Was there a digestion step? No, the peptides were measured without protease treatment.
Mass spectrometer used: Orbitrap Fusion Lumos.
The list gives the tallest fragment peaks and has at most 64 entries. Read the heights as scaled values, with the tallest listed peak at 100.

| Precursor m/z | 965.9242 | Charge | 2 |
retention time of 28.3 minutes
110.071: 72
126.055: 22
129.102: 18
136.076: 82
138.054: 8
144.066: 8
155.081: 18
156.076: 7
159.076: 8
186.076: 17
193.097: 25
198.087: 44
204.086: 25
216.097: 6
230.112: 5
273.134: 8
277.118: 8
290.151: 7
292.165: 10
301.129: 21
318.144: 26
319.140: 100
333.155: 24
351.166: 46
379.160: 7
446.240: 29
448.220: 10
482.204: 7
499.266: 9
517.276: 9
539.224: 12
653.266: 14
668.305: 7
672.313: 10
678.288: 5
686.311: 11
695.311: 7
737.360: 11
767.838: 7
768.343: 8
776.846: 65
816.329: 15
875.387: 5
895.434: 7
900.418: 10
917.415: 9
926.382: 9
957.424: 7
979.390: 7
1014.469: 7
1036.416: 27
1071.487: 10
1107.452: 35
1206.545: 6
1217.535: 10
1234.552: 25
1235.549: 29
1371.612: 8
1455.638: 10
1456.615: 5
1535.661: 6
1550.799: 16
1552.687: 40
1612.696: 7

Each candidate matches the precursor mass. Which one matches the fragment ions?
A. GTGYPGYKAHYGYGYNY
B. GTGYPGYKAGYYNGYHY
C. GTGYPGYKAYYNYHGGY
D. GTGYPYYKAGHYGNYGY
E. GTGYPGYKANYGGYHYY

B, sequence GTGYPGYKAGYYNGYHY. Counting the matched b and y ions gives 12 for A, 19 for B, 13 for C, 7 for D and 13 for E.

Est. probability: 0.99
Fragment matches:
- y2+, 319.140
- y3+, 482.204
- y4+, 539.224
- y5+, 653.266
- y6+, 816.329
- y7+, 979.390
- y8+, 1036.416
- y9+, 1107.452
- y10+, 1235.549
- y12+, 1455.638
- y13+, 1552.687
- y13++, 776.846
- b2+, 159.076
- b3+, 216.097
- b4+, 379.160
- b9+, 895.434
- b9++, 448.220
- b15+, 1612.696
- b16++, 875.387
- y2-H2O+, 301.129
- y13-NH3+, 1535.661
- b3-H2O+, 198.087
- b7-H2O+, 678.288
- a4+, 351.166
- internal-PG, 155.081
- internal-YK, 292.165
- internal-GYP, 318.144
- internal-PGYK, 446.240
- internal-PGYKA, 517.276
- immonium H, 110.071
- immonium Y, 136.076